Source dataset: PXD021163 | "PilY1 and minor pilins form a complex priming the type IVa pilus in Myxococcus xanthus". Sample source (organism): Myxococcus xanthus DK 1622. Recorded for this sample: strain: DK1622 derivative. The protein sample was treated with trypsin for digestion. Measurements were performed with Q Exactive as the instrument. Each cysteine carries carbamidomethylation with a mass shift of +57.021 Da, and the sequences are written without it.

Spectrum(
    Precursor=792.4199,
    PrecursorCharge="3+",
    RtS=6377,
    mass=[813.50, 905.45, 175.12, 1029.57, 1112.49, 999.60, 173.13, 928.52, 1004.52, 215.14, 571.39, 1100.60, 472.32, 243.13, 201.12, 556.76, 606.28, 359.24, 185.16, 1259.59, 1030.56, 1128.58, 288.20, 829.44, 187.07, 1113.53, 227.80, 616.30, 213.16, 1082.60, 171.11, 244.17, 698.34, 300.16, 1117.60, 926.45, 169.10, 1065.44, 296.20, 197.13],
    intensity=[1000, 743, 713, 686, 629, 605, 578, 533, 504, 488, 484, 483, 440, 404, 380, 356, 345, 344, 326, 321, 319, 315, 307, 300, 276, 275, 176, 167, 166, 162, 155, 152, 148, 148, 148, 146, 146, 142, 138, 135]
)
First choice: LSLESGLELEGFATDGGQVLALR
Confidence: 99%
Formula: C104H171N27O36
Explained intensity: 60%
Cleavages seen: 11 of 22
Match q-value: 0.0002
Protein match: Aromatic amino acid hydroxylase, biopterin-dependent (MXAN_5127, Q1D242)
Position in protein: 389-411
Protein's organism: Myxococcus xanthus
Order not shown by the fragments: L1-S2, L3-G11, G16-Q18
Fragment assignments: 175.12 y1 | 288.20 y2 | 359.24 y3 | 472.32 y4 | 571.39 y5 | 813.50 y8 | 928.52 y9 | 1029.57 y10 | 1100.60 y11 | 201.12 b2 | 1128.58 b11 | 1082.60 y11-H2O | 296.20 b3-H2O | 173.13 a2 | 171.11 internal-GL | 185.16 internal-VL-CO | 187.07 internal-EG | 213.16 internal-VL | 215.14 internal-LE-CO | 243.13 internal-LE | 300.16 internal-GLE